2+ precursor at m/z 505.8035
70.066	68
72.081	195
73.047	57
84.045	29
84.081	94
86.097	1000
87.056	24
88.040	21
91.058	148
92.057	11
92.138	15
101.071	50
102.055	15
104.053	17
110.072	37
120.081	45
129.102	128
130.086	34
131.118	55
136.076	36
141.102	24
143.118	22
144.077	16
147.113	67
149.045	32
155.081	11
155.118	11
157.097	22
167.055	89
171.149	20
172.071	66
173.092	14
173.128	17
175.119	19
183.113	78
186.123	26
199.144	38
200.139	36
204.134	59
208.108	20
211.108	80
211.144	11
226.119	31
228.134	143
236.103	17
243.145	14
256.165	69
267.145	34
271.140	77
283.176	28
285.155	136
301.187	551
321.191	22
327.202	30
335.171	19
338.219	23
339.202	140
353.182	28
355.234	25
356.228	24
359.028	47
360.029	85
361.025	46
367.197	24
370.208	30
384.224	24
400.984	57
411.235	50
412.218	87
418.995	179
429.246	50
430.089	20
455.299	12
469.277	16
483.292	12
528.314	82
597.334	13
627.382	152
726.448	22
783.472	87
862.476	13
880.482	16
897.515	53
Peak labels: 70.066: P immonium | 72.081: V immonium | 84.045: Q-NH3 immonium | 84.081: K-NH3 immonium | 86.097: L/I immonium | 87.056: N immonium | 101.071: Q immonium | 129.102: y1-H2O | 130.086: y1-NH3 | 144.077: internal NG-CO | 147.113: y1 | 155.081: internal PG | 157.097: internal GV | 171.149: internal VV-CO | 172.071: internal NG | 186.123: y2-H2O | 199.144: internal VV | 200.139: a2 | 204.134: y2 | 211.108: b2-NH3 | 226.119: internal QP | 228.134: b2 | 256.165: internal GVV | 267.145: b3-H2O | 271.140: internal NGV | 283.176: y3-H2O | 285.155: b3 | 301.187: y3 | 327.202: internal VVQ | 355.234: internal GVVV | 356.228: a4 | 367.197: b4-NH3 | 370.208: internal NGVV | 384.224: b4 | 411.235: y4-H2O | 412.218: y4-NH3 | 429.246: y4 | 455.299: a5 | 483.292: b5 | 528.314: y5 | 627.382: y6 | 726.448: y7 | 783.472: y8 | 880.482: y9-NH3 | 897.515: y9
Call: INGVVVQPGK
Match confidence: 99%
Runners-up: n/a
PTMs: none; Theoretical neutral mass: 1009.5920 Da; Error: +0.4 ppm; Share of listed intensity explained: 72%; Bonds covered: 9 of 9; Protein: VanW-like protein (vanW_2, C7G5X1); Position in protein: 174-183; Organism: Roseburia intestinalis; Measured neutral mass: 1009.592 Da; Order not shown by the fragments: none

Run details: Biological source: Roseburia intestinalis L1-82. Sample details: strain: L1-82; genome: PRJNA30005; medium: YCFA with 0.5% acetylated galactoglucomannan; time: mid-exponential phase. Digestion protease: trypsin. Data were collected with HCD fragmentation on Q Exactive.